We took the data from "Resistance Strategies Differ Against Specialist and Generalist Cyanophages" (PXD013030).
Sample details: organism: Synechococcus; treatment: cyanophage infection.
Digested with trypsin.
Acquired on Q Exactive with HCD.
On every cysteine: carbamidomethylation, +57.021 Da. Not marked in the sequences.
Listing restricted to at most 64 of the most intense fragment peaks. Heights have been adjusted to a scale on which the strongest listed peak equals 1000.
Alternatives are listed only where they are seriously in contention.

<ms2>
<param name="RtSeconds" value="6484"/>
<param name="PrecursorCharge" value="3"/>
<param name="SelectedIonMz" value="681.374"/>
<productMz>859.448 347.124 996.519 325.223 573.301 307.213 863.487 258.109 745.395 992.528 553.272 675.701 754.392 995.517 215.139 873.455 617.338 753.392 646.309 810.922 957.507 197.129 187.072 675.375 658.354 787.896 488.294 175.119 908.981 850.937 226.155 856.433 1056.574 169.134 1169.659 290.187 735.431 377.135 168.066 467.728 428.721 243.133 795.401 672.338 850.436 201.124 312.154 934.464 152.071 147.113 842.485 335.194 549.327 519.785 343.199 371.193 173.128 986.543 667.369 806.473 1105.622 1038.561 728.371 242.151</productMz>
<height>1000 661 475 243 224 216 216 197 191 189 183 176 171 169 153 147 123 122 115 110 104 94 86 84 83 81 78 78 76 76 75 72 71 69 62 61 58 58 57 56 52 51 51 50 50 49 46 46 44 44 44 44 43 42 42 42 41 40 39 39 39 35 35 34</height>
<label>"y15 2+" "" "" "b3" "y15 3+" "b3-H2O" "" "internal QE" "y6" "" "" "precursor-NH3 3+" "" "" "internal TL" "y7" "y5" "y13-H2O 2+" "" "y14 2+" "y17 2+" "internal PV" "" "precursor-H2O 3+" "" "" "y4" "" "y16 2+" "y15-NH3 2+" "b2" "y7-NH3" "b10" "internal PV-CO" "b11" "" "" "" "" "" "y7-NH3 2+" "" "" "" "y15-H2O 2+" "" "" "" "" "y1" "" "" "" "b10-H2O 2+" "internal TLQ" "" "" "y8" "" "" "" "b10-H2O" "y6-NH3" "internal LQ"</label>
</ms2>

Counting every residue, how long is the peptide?
Number of residues: 18.

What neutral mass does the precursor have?
First m/z − 1.00728, then × 3: 2041.100 Da.

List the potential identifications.
KPVPPFTTSTLQQEANRK
Confidence: 0.99